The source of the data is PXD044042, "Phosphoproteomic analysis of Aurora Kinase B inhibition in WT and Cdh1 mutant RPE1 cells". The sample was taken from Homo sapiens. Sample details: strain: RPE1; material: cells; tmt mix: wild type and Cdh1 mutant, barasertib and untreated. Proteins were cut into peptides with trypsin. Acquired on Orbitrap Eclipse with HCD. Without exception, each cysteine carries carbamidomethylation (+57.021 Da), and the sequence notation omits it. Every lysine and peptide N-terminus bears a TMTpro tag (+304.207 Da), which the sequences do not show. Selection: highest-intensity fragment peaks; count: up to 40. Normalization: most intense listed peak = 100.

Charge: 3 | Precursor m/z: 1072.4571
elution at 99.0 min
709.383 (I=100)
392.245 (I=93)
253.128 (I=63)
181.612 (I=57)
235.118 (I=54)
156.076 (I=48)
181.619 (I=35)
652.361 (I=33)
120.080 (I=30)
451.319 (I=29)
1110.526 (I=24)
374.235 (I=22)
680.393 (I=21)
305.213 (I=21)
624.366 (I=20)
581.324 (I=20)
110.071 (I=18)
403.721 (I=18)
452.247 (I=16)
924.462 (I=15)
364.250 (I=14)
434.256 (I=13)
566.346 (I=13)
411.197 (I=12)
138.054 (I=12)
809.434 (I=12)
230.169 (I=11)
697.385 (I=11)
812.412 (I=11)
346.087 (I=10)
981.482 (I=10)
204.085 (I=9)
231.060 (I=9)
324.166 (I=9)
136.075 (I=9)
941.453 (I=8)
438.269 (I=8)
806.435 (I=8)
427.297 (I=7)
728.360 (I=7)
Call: SPYGPPPTGLFDDDDGDDDDDFFSAPH
Confidence: 90%
Calculated mass: 3214.3488 Da
Observed mass: 3214.349 Da
Order not shown by the fragments: P2-Y3, P6-F23
Fragment ions:
b4 709.38
b1 392.25
y2 253.13
y2-H2O 235.12
y1 156.08
b3 652.36
imm F 120.08
tag ion 305.21
a3 624.37
imm H 110.07
a1 364.25
y4 411.20
internal DDD 346.09
internal DD 231.06
y3 324.17
imm Y 136.08
b5 806.44